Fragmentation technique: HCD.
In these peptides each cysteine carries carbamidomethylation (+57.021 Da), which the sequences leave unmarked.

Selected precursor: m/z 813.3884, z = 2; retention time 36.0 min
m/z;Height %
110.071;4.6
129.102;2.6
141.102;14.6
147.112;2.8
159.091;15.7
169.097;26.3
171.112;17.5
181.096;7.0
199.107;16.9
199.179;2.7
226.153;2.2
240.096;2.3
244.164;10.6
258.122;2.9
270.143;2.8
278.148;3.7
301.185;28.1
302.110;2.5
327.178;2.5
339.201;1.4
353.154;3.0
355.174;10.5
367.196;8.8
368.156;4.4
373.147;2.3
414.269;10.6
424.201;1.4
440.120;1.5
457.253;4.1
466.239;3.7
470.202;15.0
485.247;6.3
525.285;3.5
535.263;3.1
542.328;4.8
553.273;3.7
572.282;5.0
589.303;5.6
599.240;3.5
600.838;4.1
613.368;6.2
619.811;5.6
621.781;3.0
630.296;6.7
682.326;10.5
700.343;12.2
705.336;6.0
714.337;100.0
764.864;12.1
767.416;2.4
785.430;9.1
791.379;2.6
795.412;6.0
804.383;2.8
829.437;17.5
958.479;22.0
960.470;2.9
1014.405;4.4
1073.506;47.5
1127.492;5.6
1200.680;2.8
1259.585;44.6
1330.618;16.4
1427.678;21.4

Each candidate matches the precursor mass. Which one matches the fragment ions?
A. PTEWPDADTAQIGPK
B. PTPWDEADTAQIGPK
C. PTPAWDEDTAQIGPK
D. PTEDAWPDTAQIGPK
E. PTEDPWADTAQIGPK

Answer: C

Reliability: almost certain
Assignments:
y13++ 714.337
y10 1073.506
y11 1259.585
y3 301.185
int PA 169.097
y9 958.479
y13 1427.678
a2 171.112
y8 829.437
b2 199.107
y12 1330.618
immonium W 159.091
int PAWD 470.202
int PA-CO 141.102
y14++ 764.864
y2 244.164
y4 414.269
int PAW 355.174
b4 367.196
b2-H2O 181.096
y11++ 630.296
y6 613.368
y13-H2O++ 705.336
y5 542.328
b5 553.273
b3-H2O 278.148
int PAWDE 599.240
b5-H2O 535.263
y11-NH3++ 621.781
int AW 258.122
int TPA 270.143
precursor-H2O++ 804.383
y1 147.112
y1-H2O 129.102
int WD 302.110
int AWD 373.147
y2-H2O 226.153
a4 339.201